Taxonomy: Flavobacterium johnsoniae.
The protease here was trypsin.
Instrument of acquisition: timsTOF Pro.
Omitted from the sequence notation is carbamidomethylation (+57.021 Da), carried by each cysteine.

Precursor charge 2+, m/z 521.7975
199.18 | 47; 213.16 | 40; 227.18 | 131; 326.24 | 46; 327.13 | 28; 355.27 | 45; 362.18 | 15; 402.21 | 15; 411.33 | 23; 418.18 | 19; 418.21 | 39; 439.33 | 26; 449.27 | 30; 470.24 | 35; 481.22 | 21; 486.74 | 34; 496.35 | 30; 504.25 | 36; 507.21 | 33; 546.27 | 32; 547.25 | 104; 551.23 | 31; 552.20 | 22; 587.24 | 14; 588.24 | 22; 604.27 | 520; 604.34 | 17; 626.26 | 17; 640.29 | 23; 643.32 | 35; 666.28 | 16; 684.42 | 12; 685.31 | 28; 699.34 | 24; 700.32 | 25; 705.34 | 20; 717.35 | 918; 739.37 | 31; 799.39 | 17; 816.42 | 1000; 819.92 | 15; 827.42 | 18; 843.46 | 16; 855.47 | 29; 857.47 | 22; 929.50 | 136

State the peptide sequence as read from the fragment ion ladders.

The 2+ precursor ion, m/z 521.7975, has neutral mass 1041.580 Da.

y ions, from the C-terminus, starting at water plus a proton (19.018):
y 418.21: +399.19 = an open gap
y 547.25: +129.04 = E
y 604.27: +57.02 = G
y 717.35: +113.08 = L/I
y 816.42: +99.07 = V
y 929.50: +113.08 = L/I
Step from the last y ion to MH+: 113.09 = L/I

b ions, from the N-terminus, starting at a proton (1.007):
b2 227.18: +226.17 = possibly L/I + L/I
b3 326.24: +99.06 = V
b4 439.33: +113.09 = L/I
b5 496.35: +57.02 = G

From these steps alone: LLVLGE<gap 399.19>. L stands for leucine or isoleucine, which have the same mass.

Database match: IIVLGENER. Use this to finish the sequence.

399.19 Da is NER, whose residues add up to 399.187.
Peptide mass: 1041.582 Da (calculated).

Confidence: 99%
Marked peaks:
816.42 y7
717.35 y6
604.27 y5
929.50 y8
227.18 b2
547.25 y4
199.18 a2
326.24 b3
418.21 y3
496.35 b5
439.33 b4
700.32 y6-NH3
699.34 y6-H2O
411.33 a4
799.39 y7-NH3
587.24 y5-NH3